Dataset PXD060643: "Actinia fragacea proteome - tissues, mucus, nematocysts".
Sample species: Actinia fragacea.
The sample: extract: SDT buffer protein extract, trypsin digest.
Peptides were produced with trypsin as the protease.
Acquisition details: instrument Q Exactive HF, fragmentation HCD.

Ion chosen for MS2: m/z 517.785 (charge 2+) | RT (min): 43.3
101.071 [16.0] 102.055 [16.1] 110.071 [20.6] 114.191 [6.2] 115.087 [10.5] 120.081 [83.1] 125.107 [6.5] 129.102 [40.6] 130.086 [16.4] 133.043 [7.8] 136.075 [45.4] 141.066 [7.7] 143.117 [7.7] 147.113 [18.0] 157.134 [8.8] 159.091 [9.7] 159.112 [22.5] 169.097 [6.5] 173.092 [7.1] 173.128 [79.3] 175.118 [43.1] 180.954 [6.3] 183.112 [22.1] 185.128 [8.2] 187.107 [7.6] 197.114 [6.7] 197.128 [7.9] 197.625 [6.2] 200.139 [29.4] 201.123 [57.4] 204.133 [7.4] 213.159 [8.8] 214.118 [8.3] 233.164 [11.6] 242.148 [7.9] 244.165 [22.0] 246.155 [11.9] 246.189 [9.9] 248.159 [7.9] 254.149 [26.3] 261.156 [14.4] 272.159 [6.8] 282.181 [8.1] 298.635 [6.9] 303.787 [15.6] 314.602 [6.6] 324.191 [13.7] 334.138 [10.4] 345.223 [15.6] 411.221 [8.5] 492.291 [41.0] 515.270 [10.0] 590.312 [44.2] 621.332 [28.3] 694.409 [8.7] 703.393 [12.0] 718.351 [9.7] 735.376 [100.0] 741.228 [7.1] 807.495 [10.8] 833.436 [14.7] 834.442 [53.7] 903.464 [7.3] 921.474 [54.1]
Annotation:
| m/z | ion |
|---|---|
| 175.12 | y1 |
| 246.16 | y2 |
| 345.22 | y3 |
| 492.29 | y4 |
| 621.33 | y5 |
| 735.38 | y6 |
| 834.44 | y7 |
| 921.47 | y8 |
| 201.12 | b2 |
| 718.35 | y6-NH3 |
| 903.46 | y8-H2O |
| 183.11 | b2-H2O |
| 282.18 | b3-H2O |
| 173.13 | a2 |
| 159.11 | int. SV-CO |
| 169.10 | int. SV-H2O |
| 187.11 | int. SV |
| 214.12 | int. VN |
| 102.06 | E immonium |
| 120.08 | F immonium |
Top hit: LSVNEFVAR
Conf.: almost certain, 99%
Monoisotopic mass: 1033.5556 Da
Bonds covered: 8 of 8
Stretches of unproven order: none